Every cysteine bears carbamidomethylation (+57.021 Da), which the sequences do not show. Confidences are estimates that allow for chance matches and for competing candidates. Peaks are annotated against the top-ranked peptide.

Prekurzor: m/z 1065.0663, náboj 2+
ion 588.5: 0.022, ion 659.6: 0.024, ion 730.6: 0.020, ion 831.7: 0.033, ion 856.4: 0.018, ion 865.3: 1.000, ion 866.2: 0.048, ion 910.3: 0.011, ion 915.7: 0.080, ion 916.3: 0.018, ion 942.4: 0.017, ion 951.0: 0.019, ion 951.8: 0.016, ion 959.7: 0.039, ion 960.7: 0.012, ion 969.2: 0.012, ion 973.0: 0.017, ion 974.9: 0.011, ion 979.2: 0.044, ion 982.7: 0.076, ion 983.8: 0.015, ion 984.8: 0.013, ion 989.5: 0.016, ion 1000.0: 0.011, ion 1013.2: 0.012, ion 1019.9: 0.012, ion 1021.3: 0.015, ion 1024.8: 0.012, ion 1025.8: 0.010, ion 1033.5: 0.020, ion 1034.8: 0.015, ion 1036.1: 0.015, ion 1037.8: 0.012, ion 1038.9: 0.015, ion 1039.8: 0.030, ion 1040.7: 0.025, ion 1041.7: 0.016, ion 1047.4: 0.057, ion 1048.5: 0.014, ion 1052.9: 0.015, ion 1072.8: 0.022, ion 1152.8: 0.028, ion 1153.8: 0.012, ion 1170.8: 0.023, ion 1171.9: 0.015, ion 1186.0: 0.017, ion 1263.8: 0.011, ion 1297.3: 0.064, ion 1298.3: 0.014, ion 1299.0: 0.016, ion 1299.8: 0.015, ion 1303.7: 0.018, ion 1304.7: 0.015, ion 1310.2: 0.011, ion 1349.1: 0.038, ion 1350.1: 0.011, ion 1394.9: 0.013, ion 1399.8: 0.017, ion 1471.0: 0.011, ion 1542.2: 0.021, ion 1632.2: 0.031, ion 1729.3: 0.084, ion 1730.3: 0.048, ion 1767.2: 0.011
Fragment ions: [(588.5, "y6"), (659.6, "y7 +A"), (831.7, "y9 +TA"), (959.7, "y10 +Q"), (1072.8, "y11 +L"), (1349.1, "y13 +YI"), (1632.2, "y16 +PGE"), (1729.3, "y17 +P"), (865.3, "y17²⁺"), (915.7, "y18²⁺ +T"), (1170.8, "b11"), (1542.2, "b15"), (1039.8, "b10-H2O"), (1152.8, "b11-H2O"), (960.7, "y10 M+1"), (1040.7, "b10-H2O M+1"), (1153.8, "b11-H2O M+1"), (1171.9, "b11 M+1"), (1350.1, "y13 M+1"), (1730.3, "y17 M+1")]
Top hit: DLATPPGEYILQTAAGSVLGR
Confidence: high
Competing matches: n/a
Elemental formula: C94H153N25O31
Calculated monoisotopic mass: 2128.1164 Da
Error: +0.8 ppm
From protein: Enoyl reductase (ER) domain-containing protein (SELMODRAFT_268499, D8SES2)
Protein positions: 144-164
Taxon: Selaginella moellendorffii
Order not fixed by the main ion series: D1-A3, P6-E8, Y9-I10, T13-A14, G16-R21

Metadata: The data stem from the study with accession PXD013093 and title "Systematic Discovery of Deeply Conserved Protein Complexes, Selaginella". The sample was obtained from Selaginella moellendorffii. Conditions of this sample: run type: fraction series; material: green tissue; extract: native protein extract, size exclusion chromatography; fraction: SEC fraction 30. For digestion, trypsin was used. MS/MS acquired on Orbitrap Fusion Lumos. MS2 resolution: low (0.5 m/z tolerance).